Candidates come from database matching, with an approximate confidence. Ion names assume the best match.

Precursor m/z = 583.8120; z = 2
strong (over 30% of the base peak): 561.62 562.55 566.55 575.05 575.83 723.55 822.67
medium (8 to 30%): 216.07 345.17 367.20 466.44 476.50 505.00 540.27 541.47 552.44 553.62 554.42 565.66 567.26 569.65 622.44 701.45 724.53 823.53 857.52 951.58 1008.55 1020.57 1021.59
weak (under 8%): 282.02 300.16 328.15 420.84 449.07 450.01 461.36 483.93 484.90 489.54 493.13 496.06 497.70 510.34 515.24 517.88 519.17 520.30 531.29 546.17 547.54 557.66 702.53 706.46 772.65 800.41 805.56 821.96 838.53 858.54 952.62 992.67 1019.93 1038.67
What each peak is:
ion	m/z
b2+	216.07
b3+	345.17
y3+	367.20
y4+	466.44
y8++	476.50
y9++	505.00
precursor-H2O++	575.05
y5+	622.44
b6+	701.45
b6+ isotope	702.53
y6-NH3+	706.46
y6+	723.55
y6+ isotope	724.53
b7+	800.41
y7-NH3+	805.56
y7+	822.67
y7+ isotope	823.53
b8+	857.52
b8+ isotope	858.54
y8+	951.58
y8+ isotope	952.62
y9+	1008.55
b9+	1020.57
ID: (cam)-TGEVTRVGYK
Estimated confidence: more likely than not
Precursor neutral mass: 1165.609 Da

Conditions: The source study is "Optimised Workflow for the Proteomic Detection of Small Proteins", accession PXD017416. Biological source: Bacillus subtilis subsp. subtilis str. 168. Recorded for this sample: strain: 168 trp+; material: cells; extract: Lys-C digest; method: LTQ Orbitrap Elite, CID. The technique used to fragment the peptides was CID. MS2 resolution: low (0.5 m/z tolerance).